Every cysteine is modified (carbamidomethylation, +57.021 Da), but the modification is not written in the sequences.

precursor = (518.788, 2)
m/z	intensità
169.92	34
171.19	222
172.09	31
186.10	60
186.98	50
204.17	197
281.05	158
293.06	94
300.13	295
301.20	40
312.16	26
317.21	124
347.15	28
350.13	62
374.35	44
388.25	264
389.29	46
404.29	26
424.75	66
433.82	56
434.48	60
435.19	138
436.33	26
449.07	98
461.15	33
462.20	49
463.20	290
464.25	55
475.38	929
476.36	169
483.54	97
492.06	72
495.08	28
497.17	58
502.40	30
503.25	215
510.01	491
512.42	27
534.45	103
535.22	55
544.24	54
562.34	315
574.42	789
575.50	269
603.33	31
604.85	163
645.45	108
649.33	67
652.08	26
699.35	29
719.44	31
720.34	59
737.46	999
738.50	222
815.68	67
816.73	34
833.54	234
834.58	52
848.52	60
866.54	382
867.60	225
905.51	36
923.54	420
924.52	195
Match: LGEYVSALGK
ID confidence: 99%
Alternative assignments: none in contention
Mods: none | Calculated monoisotopic mass: 1035.5601 Da | Matched intensity: 78% | Cleavages seen: 8 of 9 | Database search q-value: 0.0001 | Order not shown by the fragments: G9-K10
Identified fragments: b2 171.19, y2-H2O 186.10, y2 204.17, b3 300.13, y3 317.21, y4 388.25, y4 isotope 389.29, y8^2+ 433.82, a4 435.19, b4 463.20, b4 isotope 464.25, y5 475.38, y5 isotope 476.36, precursor-H2O^2+ 510.01, b5-H2O 544.24, b5 562.34, y6 574.42, y6 isotope 575.50, b6 649.33, y7-H2O 719.44, y7 737.46, y7 isotope 738.50, b8 833.54, b8 isotope 834.58, y8-H2O 848.52, y8 866.54, y8 isotope 867.60, y9-H2O 905.51, y9 923.54, y9 isotope 924.52

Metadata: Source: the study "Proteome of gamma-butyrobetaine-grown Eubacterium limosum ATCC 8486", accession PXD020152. Species: Eubacterium limosum. The peptides result from digestion with trypsin. Measurements were performed with Orbitrap Fusion as the instrument. The fragment scans are low resolution (about ±0.5 m/z).